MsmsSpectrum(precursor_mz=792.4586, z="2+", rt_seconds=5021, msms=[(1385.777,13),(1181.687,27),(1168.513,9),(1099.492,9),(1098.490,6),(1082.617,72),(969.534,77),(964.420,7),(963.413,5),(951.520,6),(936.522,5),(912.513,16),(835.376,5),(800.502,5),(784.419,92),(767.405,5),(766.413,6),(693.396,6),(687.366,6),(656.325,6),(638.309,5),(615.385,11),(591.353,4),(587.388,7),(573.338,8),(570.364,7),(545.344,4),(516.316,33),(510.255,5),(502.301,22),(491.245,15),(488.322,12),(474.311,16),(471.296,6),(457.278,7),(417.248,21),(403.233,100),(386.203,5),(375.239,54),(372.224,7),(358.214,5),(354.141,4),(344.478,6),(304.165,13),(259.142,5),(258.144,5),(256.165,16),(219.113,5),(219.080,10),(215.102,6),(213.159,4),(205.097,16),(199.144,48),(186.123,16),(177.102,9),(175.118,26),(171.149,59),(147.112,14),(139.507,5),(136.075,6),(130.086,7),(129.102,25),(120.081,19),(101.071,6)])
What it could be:
1. VVGFVLGKPPVSEQK (0.99)
Molecular formula: C74H122N18O20
Theoretical neutral mass: 1582.9083 Da
Precursor mass error: -3.6 ppm
Share of listed intensity explained: 78%
Backbone bonds with an ion: 10 of 14
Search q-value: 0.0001
From protein: Peptidyl-tRNA hydrolase (pth, P0A7D3)
Neutral mass: 1582.903 Da
Matched peaks: 147.112 y1 | 491.245 y4 | 687.366 y6 | 784.419 y7 | 912.513 y8 | 969.534 y9 | 1082.617 y10 | 1181.687 y11 | 591.353 y11^2+ | 1385.777 y13 | 693.396 y13^2+ | 199.144 b2 | 256.165 b3 | 403.233 b4 | 502.301 b5 | 615.385 b6 | 800.502 b8 | 129.102 y1-H2O | 130.086 y1-NH3 | 258.144 y2-NH3 | 386.203 y3-H2O | 766.413 y7-H2O | 951.520 y9-H2O | 171.149 a2 | 375.239 a4 | 587.388 a6 | 177.102 int. GF-CO | 186.123 int. GK | 205.097 int. GF | 213.159 int. VL | 304.165 int. VGF | 417.248 int. GFVL | 510.255 int. PPVSE | 638.309 int. PPVSEQ | 101.071 Q immonium | 120.081 F immonium

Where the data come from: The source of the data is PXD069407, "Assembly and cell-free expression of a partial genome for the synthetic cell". Sample details: material: cell-free expression reaction (PURE system); time: 16 h at 37 °C; extract: tryptic digest. Digestion enzyme: trypsin. Measured on Q Exactive.